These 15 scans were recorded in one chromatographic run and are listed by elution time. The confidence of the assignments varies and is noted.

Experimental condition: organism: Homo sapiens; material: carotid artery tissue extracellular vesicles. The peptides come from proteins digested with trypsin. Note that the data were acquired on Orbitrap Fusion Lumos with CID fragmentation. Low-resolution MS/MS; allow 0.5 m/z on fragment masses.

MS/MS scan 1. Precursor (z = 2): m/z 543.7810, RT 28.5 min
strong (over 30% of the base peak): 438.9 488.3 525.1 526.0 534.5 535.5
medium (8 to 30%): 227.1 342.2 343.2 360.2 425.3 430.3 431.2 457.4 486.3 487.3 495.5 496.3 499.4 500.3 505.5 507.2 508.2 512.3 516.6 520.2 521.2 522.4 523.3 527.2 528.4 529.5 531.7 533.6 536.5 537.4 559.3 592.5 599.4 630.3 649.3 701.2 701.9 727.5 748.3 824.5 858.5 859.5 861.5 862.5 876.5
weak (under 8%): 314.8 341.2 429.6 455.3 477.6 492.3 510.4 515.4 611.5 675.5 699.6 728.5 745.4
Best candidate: LDLDAAGAGAGR (0.99)
PTMs: none
Precursor mass error: +0.8 ppm
Bond coverage: 8 of 11
Precursor neutral mass: 1085.547 Da
Order not fixed by the main ion series: G9-R12
Fragment ions:
- y4, 360.2
- y5, 431.2
- y6, 488.3
- y7, 559.3
- y8, 630.3
- y9, 745.4
- y10, 858.5
- y11²⁺, 487.3
- b3, 342.2
- b4, 457.4
- b6, 599.4
- b8, 727.5
- a5, 500.3
- p-H2O²⁺, 534.5
- b8+i, 728.5
- y10+i, 859.5

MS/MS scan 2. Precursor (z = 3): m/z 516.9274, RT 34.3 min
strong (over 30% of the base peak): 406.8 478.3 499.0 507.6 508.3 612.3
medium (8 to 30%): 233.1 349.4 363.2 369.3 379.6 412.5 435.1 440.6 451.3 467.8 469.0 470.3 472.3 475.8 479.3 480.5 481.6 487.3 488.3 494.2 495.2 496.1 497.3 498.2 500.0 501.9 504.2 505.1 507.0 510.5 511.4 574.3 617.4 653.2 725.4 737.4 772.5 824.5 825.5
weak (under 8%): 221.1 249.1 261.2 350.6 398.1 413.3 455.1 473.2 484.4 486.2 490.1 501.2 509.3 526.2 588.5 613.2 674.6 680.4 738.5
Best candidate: HDSASNISYSLNIK (0.99)
PTMs: none
Precursor mass error: +1.5 ppm
Bond coverage: 6 of 13
Precursor neutral mass: 1547.760 Da
Order not fixed by the main ion series: H1-S5, L11-K14
Fragment ions:
- y4, 487.3
- y5, 574.3
- y6, 737.4
- y6²⁺, 369.3
- y7, 824.5
- y9²⁺, 526.2
- b5, 498.2
- b6, 612.3
- b7, 725.4
- b7²⁺, 363.2
- b8²⁺, 406.8
- b6+i, 613.2
- y6+i, 738.5
- y7+i, 825.5

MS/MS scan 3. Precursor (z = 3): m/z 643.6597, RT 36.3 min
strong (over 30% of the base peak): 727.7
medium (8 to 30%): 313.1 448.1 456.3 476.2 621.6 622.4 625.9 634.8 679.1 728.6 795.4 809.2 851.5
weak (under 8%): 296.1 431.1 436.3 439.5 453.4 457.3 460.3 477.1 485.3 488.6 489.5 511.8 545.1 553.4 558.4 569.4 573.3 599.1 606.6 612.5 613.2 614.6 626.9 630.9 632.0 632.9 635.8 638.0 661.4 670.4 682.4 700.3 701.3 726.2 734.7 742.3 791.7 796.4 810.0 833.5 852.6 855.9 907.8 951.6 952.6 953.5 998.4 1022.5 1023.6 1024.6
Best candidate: unknown
Precursor neutral mass: 1927.957 Da

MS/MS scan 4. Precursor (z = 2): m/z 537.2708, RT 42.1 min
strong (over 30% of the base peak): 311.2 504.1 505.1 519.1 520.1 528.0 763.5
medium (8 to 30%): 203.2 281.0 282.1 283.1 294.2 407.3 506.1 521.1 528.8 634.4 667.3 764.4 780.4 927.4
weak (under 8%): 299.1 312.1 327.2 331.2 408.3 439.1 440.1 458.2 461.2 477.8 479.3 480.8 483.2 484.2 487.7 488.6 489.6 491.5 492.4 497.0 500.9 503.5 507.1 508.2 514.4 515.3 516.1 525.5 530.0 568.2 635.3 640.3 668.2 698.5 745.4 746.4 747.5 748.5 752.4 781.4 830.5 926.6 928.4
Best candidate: EYM[Oxidation]LNLFK (0.99)
PTMs: oxidation on M3
Precursor mass error: +0.7 ppm
Bond coverage: 4 of 7
Precursor neutral mass: 1072.527 Da
Order not fixed by the main ion series: E1-M3, L4-N5
Fragment ions:
- y2, 294.2
- y3, 407.3
- y5, 634.4
- b3, 440.1
- b5, 667.3
- b6, 780.4
- b7, 927.4
- a6, 752.4
- p-H2O²⁺, 528.0
- y3+i, 408.3
- y5+i, 635.3
- b5+i, 668.2
- b7+i, 928.4

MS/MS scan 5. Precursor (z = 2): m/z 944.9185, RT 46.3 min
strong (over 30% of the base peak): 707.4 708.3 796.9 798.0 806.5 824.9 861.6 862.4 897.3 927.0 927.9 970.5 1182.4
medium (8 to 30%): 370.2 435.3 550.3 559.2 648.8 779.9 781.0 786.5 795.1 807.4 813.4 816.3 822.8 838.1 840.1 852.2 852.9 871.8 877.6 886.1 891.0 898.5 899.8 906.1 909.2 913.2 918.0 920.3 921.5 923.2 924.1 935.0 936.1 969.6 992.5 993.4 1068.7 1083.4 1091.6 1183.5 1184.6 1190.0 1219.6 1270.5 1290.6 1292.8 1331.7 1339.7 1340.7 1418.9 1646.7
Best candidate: GEDQEM[Oxidation]DVYVSTQFPK (0.90)
PTMs: oxidation on M6
Precursor mass error: +1.5 ppm
Bond coverage: 6 of 15
Precursor neutral mass: 1887.822 Da
Order not fixed by the main ion series: G1-E2, D3-E5, M6-D7, S11-K16
Fragment ions:
- y6, 707.4
- y7, 806.5
- y8, 969.6
- y9, 1068.7
- y14²⁺, 852.2
- b5, 559.2
- b8, 920.3
- b9, 1083.4
- b10, 1182.4
- p-H2O²⁺, 936.1
- y6+i, 708.3
- y7+i, 807.4

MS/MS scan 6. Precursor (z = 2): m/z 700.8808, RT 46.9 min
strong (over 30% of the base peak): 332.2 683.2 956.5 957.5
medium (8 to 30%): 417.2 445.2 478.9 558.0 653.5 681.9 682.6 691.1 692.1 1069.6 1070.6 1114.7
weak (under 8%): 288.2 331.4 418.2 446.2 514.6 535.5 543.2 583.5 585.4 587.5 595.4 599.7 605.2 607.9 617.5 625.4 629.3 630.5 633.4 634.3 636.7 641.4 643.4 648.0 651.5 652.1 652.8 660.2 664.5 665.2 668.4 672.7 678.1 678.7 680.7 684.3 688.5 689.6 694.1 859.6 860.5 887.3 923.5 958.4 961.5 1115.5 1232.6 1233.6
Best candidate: DAWASEGLLAVLR (0.75)
Precursor neutral mass: 1399.747 Da
Fragment ions:
- y2, 288.2
- y9, 957.5
- b6, 660.2
- p-H2O²⁺, 692.1
- y9+i, 958.4

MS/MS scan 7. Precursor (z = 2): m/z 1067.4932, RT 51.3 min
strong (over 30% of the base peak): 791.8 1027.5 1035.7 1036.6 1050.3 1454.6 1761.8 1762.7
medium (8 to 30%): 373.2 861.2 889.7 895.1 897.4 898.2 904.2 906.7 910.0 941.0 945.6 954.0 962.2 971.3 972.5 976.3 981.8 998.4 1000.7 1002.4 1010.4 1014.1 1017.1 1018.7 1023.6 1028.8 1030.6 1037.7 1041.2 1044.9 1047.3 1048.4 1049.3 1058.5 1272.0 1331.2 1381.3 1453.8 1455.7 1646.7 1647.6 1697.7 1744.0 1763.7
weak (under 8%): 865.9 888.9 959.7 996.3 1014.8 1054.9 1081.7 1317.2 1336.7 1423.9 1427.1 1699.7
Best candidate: [Gln->pyro-Glu]-QQTPDKPSPNM[Oxidation]FYIDPEK (0.90)
PTMs: cyclisation to pyroglutamate on the N-terminus and oxidation on M11
Precursor mass error: -0.3 ppm
Bond coverage: 5 of 17
Precursor neutral mass: 2132.972 Da
Order not fixed by the main ion series: Q1-T3, P4-D5, P7-I14, P16-K18
Fragment ions:
- y3, 373.2
- y12, 1453.8
- y13²⁺, 791.8
- y15²⁺, 897.4
- b14, 1646.7
- b15, 1761.8
- b14+i, 1647.6

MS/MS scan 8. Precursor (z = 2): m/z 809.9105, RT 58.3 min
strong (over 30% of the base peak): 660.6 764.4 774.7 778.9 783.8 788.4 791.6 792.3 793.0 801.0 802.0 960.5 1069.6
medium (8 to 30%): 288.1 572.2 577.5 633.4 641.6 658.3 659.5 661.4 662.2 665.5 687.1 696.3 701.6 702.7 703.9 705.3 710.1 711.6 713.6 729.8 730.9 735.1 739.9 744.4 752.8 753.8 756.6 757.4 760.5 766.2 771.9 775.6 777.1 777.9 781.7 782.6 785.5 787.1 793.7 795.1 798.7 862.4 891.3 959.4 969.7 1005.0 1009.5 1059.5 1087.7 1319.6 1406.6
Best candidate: QELAM[Oxidation]LNAVTEDLR (0.50)
Precursor neutral mass: 1617.806 Da
Fragment ions:
- y2, 288.1
- y5, 633.4
- b10, 1087.7
- y7-H2O, 785.5
- b5-NH3, 572.2
- b10-H2O, 1069.6
- p-H2O²⁺, 801.0

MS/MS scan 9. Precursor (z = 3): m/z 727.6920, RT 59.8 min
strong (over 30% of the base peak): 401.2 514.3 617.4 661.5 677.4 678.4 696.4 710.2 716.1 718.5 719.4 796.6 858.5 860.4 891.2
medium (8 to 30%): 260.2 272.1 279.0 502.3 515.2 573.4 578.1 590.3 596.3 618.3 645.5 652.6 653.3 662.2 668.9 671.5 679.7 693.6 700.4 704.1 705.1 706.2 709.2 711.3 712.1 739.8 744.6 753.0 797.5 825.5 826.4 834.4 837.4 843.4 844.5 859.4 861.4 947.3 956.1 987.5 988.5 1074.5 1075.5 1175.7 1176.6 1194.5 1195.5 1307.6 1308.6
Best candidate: FNTNINGVSTDNGGLYIEPR (0.90)
PTMs: none
Precursor mass error: +2.0 ppm
Bond coverage: 7 of 19
Precursor neutral mass: 2180.054 Da
Order not fixed by the main ion series: F1-I5, N6-V8, S9-G14, P19-R20
Fragment ions:
- y2, 272.1
- y3, 401.2
- y4, 514.3
- y5, 677.4
- y12²⁺, 661.5
- y15²⁺, 796.6
- b5, 590.3
- b8, 860.4
- b14²⁺, 696.4
- b15²⁺, 753.0
- b16²⁺, 834.4
- b17²⁺, 891.2
- b8-NH3, 843.4
- b16-H2O²⁺, 825.5
- y4+i, 515.2
- y5+i, 678.4
- b8-NH3+i, 844.5
- b8+i, 861.4

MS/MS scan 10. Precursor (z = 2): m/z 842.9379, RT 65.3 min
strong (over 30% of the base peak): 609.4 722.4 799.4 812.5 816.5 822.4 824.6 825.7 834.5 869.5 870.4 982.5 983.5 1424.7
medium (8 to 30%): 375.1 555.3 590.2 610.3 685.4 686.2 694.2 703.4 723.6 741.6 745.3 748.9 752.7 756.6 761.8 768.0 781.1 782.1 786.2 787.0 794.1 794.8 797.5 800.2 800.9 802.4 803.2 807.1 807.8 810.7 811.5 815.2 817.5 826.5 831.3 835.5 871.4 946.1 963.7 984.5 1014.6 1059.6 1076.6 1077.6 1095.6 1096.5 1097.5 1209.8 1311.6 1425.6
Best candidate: LM[Oxidation]NTNLIFIM[Oxidation]VESK (0.99)
PTMs: oxidation on M2 and oxidation on M10
Precursor mass error: +2.2 ppm
Bond coverage: 8 of 13
Precursor neutral mass: 1683.861 Da
Order not fixed by the main ion series: L1-M2, M10-K14
Fragment ions:
- y5, 609.4
- y6, 722.4
- y7, 869.5
- y8, 982.5
- y9, 1095.6
- y10, 1209.8
- y12, 1424.7
- b3, 375.1
- b5, 590.2
- b6, 703.4
- b7, 816.5
- b9, 1076.6
- y9-H2O, 1077.6
- b6-H2O, 685.4
- b7-NH3, 799.4
- b9-NH3, 1059.6
- y5+i, 610.3
- b7+i, 817.5
- y7+i, 870.4
- y8+i, 983.5
- y12+i, 1425.6

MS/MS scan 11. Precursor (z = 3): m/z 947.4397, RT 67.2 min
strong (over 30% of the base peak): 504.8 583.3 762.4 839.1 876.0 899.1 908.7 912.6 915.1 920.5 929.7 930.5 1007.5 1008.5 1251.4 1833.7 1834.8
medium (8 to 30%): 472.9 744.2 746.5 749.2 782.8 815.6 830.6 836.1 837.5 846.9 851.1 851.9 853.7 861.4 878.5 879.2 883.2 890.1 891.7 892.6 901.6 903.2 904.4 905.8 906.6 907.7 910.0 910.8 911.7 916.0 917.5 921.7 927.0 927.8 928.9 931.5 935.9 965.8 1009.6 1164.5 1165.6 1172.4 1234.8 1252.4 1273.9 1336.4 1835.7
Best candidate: [Acetyl]-M[Oxidation]NHTVQTFFSPVNSGQPPNYEM[Oxidation]LK (0.90)
PTMs: acetylation on the N-terminus, oxidation on M1 and oxidation on M22
Precursor mass error: +1.0 ppm
Bond coverage: 6 of 23
Precursor neutral mass: 2839.297 Da
Order not fixed by the main ion series: M1-F8, P11-G15, P18-K24
Fragment ions:
- y8, 1007.5
- y15²⁺, 839.1
- y16²⁺, 912.6
- b9, 1164.5
- b10, 1251.4
- b15²⁺, 853.7
- b16, 1833.7
- b16²⁺, 917.5
- b17²⁺, 965.8
- y8+i, 1008.5
- b10+i, 1252.4
- b16+i, 1834.8

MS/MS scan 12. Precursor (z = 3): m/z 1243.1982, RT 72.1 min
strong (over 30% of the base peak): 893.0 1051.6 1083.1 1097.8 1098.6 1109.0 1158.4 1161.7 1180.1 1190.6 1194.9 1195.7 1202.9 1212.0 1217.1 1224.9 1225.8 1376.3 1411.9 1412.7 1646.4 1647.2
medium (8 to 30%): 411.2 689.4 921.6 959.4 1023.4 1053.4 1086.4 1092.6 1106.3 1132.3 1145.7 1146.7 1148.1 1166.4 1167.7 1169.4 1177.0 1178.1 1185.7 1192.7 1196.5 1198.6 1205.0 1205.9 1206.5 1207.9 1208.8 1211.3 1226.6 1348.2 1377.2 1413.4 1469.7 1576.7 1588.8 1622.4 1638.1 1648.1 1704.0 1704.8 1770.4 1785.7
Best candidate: GTYDPDGSIAGYQWDFGDGSDFSSEQNPSHVYTK (0.90)
PTMs: none
Precursor mass error: +1.8 ppm
Bond coverage: 9 of 33
Precursor neutral mass: 3726.573 Da
Order not fixed by the main ion series: G1-T2, P5-I9, G11-W14, F16-S24, E25-V31, Y32-K34
Fragment ions:
- y3, 411.2
- y10, 1202.9
- y19²⁺, 1051.6
- y20²⁺, 1109.0
- y24²⁺, 1376.3
- y25²⁺, 1411.9
- y30²⁺, 1646.4
- y30³⁺, 1097.8
- y31²⁺, 1704.0
- y32²⁺, 1785.7
- y32³⁺, 1190.6
- y29-H2O²⁺, 1588.8
- b10-H2O, 959.4
- b22-H2O²⁺, 1167.7
- a12, 1169.4

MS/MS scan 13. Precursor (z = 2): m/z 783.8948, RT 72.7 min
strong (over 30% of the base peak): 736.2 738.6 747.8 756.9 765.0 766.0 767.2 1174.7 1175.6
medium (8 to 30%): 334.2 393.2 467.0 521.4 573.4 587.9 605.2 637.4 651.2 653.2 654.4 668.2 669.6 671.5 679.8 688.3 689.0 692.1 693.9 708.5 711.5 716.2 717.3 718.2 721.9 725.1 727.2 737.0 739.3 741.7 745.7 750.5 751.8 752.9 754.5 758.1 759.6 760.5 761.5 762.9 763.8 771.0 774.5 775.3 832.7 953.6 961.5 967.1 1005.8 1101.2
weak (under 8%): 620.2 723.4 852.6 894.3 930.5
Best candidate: NDYPDLIVGAFGTGK (0.99)
PTMs: none
Precursor mass error: +1.6 ppm
Bond coverage: 6 of 14
Precursor neutral mass: 1565.775 Da
Order not fixed by the main ion series: N1-D2, P4-D5, G9-K15
Fragment ions:
- y7, 637.4
- y8, 736.2
- y12, 1174.7
- y13²⁺, 669.6
- b3, 393.2
- b5, 605.2
- b6, 718.2
- b8, 930.5
- y7-NH3, 620.2
- y12+i, 1175.6

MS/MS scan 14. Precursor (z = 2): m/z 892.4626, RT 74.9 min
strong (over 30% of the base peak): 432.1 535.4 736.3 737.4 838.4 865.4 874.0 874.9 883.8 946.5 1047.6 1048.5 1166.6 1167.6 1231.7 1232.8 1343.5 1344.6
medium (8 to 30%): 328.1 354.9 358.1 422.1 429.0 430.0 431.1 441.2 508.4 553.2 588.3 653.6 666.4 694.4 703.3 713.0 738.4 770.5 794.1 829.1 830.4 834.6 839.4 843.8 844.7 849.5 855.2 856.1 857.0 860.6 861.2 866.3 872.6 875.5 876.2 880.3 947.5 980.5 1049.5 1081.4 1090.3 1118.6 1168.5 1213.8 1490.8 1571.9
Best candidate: [Gln->pyro-Glu]-QQVTILATPLPEESM[Oxidation]K (0.99)
PTMs: cyclisation to pyroglutamate on the N-terminus and oxidation on M15
Precursor mass error: +1.8 ppm
Bond coverage: 8 of 15
Precursor neutral mass: 1782.911 Da
Order not fixed by the main ion series: Q1-T4, P11-S14, M15-K16
Fragment ions:
- y6, 736.3
- y7, 849.5
- y8, 946.5
- y9, 1047.6
- y10, 1118.6
- y11, 1231.7
- y12, 1344.6
- b5, 553.2
- b6, 666.4
- b7, 737.4
- b8, 838.4
- b14, 1490.8
- b4-H2O, 422.1
- p-H2O²⁺, 883.8
- b7+i, 738.4
- b8+i, 839.4
- y8+i, 947.5

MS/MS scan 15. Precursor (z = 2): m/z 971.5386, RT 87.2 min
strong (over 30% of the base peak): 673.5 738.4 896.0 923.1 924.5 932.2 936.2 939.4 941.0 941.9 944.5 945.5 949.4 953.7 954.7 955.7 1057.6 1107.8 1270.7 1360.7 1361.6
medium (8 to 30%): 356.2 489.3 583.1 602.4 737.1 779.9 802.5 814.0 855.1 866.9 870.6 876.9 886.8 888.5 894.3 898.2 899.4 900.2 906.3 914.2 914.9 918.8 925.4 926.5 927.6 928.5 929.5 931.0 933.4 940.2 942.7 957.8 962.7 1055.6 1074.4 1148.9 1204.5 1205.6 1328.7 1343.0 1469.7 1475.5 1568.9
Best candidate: NQLILGVM[Oxidation]GIDVALNDIK (0.99)
PTMs: oxidation on M8
Precursor mass error: +1.1 ppm
Bond coverage: 8 of 17
Precursor neutral mass: 1941.063 Da
Order not fixed by the main ion series: N1-L3, G6-V7, G9-I10, D11-V12, N15-K18
Fragment ions:
- y4, 489.3
- y5, 602.4
- y6, 673.5
- y10, 1057.6
- y11, 1204.5
- y13, 1360.7
- b3, 356.2
- b7, 738.4
- b10, 1055.6
- b9-H2O, 924.5
- p-H2O²⁺, 962.7
- b9-H2O+i, 925.4
- y11+i, 1205.6
- y13+i, 1361.6